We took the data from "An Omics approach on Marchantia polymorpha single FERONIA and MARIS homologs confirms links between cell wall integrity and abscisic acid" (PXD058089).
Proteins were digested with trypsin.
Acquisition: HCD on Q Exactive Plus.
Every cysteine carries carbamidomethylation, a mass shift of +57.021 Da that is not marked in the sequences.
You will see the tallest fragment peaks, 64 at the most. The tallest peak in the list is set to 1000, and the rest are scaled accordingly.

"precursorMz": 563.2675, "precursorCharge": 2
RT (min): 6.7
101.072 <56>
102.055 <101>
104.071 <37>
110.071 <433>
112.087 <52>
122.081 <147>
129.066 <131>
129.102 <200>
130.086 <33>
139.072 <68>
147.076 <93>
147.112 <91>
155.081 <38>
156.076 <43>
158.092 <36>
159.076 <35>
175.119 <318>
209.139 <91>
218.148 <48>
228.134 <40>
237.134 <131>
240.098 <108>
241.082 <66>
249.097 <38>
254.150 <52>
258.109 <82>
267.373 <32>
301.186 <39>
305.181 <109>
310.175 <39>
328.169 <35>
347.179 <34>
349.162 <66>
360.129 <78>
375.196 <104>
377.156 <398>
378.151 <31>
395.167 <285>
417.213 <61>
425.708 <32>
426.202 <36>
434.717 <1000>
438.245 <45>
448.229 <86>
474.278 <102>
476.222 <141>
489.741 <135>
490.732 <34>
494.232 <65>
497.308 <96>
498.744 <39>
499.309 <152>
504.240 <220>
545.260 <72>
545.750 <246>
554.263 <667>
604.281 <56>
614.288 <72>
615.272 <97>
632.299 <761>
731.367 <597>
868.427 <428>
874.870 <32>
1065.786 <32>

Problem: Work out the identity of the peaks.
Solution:
y1 +R	175.12
y3 +AE	375.20
y4 +E	504.24
y5 +Q	632.30
y6 +V	731.37
y7 +H	868.43
y7++	434.72
y8++ +Q	498.74
b2 +EQ	258.11
b3 +H	395.17
b4 +V	494.23
y1-NH3	158.09
y5-H2O	614.29
y5-NH3	615.27
y7-H2O++	425.71
y7-NH3++	426.20
y8-H2O++	489.74
b2-H2O	240.10
b2-NH3	241.08
b3-H2O	377.16
b4-H2O	476.22
b5-H2O	604.28
a1	102.06
precursor-H2O++	554.26
int. HV-CO	209.14
int. VQ	228.13
int. HV	237.13
Q immonium	101.07
H immonium	110.07
R-NH3 immonium	112.09

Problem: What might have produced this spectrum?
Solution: EQHVQEAER, almost certain, 99%

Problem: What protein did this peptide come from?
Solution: Tetratricopeptide repeat-containing protein (Mp_6g11040, A0AAF6BQS7), residues 283 to 291; number of other genes with the same peptide: 1.

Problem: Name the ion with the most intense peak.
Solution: What appears at m/z 434.717 is y7++, namely the last 7 residues (HVQEAER), charge 2+.

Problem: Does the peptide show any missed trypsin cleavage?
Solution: No, none.

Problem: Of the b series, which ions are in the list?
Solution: b2, b3 and b4.